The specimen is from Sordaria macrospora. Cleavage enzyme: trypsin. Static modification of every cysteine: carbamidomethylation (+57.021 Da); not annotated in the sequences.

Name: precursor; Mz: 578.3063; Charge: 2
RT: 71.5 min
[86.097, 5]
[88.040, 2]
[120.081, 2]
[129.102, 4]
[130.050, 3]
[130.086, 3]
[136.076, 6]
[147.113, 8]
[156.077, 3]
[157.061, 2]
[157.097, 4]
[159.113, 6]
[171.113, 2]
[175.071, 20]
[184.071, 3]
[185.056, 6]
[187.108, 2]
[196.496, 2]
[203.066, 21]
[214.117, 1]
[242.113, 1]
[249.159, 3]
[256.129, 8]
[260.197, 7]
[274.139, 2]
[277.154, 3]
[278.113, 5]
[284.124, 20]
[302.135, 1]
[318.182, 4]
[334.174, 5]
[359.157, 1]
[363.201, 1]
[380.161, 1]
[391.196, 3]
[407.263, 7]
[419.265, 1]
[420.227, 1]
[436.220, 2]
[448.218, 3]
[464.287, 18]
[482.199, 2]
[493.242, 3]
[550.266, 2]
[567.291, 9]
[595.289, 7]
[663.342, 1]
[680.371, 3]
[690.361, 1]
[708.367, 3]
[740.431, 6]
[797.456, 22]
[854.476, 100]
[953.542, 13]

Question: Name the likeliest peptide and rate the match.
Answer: DSVGGYLGFLK (99%)

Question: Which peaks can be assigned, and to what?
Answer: y1 at 147.113; y2 at 260.197; y3 at 407.263; y4 at 464.287; y6 at 740.431; y7 at 797.456; y8 at 854.476; y9 at 953.542; b2 at 203.066; b3 at 302.135; b4 at 359.157; y1-H2O at 129.102; y1-NH3 at 130.086; b2-H2O at 185.056; b3-H2O at 284.124; a1 at 88.040; a2 at 175.071; a3 at 274.139; int VG at 157.097; int SV-CO at 159.113; int LG at 171.113; int SV at 187.108; int VGG at 214.117; int YL-CO at 249.159; int YL at 277.154; int GGY at 278.113; int LGF at 318.182; int GYL at 334.174; int GGYL at 391.196; imm. L/I at 86.097; imm. F at 120.081; imm. Y at 136.076

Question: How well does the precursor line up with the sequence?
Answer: With a calculated m/z of 578.3059, the error comes to +0.8 ppm.

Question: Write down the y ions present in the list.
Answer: y1, y2, y3, y4, y6, y7, y8 and y9.

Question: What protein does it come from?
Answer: HECT-type E3 ubiquitin transferase (SMACR_06263, A0A8S8ZDN5), residues 1712 to 1722.